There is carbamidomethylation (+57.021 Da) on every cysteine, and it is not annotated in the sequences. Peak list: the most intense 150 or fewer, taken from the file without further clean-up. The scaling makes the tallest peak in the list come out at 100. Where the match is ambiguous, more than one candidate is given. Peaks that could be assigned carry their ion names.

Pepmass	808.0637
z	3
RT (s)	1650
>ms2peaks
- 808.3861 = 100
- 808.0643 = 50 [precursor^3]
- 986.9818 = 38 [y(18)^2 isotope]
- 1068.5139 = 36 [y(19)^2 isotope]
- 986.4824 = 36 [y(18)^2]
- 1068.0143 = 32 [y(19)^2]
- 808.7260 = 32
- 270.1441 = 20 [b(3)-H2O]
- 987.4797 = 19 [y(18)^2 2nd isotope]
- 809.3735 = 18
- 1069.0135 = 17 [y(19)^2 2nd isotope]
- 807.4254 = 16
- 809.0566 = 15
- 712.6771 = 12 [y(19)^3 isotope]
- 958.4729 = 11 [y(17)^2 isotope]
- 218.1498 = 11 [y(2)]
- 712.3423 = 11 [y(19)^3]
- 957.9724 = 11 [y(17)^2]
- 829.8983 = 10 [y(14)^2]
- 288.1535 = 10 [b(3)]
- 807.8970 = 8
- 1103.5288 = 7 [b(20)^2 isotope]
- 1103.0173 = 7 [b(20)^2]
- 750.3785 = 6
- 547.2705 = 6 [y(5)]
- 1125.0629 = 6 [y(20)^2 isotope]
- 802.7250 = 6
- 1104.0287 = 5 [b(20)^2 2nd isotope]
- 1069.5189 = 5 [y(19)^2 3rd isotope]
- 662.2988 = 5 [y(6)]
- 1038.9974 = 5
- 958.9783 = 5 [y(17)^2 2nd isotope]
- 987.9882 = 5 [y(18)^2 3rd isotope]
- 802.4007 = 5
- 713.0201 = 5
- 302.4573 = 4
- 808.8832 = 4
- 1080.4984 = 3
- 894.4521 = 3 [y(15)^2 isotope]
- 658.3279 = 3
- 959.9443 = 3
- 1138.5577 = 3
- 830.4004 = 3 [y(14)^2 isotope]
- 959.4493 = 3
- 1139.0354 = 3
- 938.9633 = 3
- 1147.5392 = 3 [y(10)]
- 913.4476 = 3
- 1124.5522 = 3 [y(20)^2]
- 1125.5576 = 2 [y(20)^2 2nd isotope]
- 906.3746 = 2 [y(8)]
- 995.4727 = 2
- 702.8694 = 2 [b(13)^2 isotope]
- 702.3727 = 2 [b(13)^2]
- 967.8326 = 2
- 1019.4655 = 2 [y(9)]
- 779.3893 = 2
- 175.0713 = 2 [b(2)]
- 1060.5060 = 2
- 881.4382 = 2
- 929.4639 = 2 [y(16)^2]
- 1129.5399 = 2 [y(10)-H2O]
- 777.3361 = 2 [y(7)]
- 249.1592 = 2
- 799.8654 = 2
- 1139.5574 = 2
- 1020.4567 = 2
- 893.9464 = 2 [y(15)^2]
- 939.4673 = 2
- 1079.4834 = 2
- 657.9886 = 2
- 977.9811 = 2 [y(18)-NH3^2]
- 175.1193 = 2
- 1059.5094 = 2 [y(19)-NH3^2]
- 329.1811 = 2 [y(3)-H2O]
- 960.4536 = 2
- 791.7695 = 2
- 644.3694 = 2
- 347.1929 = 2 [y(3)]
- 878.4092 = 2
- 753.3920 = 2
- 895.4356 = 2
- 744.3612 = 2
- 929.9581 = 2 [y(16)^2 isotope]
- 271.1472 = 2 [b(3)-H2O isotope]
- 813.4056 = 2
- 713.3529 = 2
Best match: SSIYGGAKPREEKIEDDAEEAK
Probability: 0.99
Formula: C102H164N28O40; Monoisotopic mass: 2421.1660 Da; Mass error: +1.4 ppm; Share of listed intensity explained: 59%; Bond coverage: 15 of 21; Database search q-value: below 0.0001; Order not fixed by the main ion series: P9-E12, A18-E19, A21-K22

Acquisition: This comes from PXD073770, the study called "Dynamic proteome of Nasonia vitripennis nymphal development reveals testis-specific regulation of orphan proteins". Species sampled: Nasonia vitripennis. Protease for the digest: trypsin. Tandem mass spectra were obtained on Q Exactive HF.